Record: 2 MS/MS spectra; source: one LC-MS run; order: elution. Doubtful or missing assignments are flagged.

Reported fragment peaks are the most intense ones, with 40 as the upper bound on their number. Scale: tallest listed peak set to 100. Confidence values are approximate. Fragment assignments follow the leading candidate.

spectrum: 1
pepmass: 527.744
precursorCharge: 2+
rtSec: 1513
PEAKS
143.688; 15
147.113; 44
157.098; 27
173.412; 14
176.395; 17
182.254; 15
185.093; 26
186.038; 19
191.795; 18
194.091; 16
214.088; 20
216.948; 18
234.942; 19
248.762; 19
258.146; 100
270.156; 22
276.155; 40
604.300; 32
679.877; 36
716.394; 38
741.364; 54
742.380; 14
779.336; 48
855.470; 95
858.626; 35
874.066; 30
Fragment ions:
147.113 y1
276.155 y2
604.300 y5
741.364 y6
185.093 b2
779.336 b7
258.146 y2-H2O
157.098 a2
ID: SPEHVNDEK (favoured)
Precursor neutral mass: 1053.473 Da

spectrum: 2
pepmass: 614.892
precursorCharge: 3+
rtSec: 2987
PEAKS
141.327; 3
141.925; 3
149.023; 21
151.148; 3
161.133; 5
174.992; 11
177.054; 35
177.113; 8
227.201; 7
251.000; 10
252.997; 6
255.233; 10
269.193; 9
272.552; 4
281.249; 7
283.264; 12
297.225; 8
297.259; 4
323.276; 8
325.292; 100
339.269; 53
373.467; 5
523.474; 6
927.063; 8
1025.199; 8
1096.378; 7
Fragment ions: -
ID: none found
Precursor neutral mass: 1841.654 Da

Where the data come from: Sample: Arabidopsis thaliana. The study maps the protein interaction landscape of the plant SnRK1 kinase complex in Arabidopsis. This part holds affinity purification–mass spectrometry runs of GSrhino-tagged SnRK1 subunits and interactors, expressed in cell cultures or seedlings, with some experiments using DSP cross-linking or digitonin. Peptides were generated by digestion with trypsin.